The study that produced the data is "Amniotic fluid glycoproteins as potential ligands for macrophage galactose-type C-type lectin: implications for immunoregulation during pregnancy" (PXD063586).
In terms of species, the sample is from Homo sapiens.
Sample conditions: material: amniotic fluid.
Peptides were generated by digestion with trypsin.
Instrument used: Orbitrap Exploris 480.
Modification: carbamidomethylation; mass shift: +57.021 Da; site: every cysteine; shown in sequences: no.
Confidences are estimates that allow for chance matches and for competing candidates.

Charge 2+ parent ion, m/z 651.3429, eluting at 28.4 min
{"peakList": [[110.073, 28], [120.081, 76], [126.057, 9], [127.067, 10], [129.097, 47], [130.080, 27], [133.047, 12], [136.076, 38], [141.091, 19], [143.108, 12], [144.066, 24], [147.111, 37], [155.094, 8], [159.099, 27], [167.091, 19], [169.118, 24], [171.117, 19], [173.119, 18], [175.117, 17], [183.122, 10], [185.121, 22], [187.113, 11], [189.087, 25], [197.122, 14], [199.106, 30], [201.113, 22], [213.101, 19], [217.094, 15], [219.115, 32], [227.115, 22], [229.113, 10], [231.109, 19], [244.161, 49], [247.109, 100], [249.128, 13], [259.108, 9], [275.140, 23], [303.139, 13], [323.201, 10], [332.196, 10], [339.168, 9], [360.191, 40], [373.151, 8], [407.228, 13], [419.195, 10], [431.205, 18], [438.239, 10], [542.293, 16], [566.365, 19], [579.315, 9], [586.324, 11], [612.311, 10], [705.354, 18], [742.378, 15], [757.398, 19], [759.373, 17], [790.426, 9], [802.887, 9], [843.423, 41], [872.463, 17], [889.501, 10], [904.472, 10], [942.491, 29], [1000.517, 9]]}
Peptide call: (+26.02)-YGLVTYATYPK
Probability correct: 85%
Mods: an acetaldehyde adduct on the N-terminus
Monoisotopic mass: 1300.6703 Da
Mass error: +0.7 ppm
Matched intensity: 30%
Cleavages seen: 7 of 10
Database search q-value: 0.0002
Taxon: Homo sapiens
Measured neutral mass: 1300.671 Da
Order not fixed by the main ion series: Y1-G2, A7-T8, Y9-P10
Marked peaks: 147.111 (y1), 407.228 (y3), 579.315 (y5), 742.378 (y6), 843.423 (y7), 942.491 (y8), 247.109 (b2), 360.191 (b3), 542.293 (b5-H2O), 705.354 (b6-H2O), 219.115 (a2), 332.196 (a3), 136.076 (imm(Y))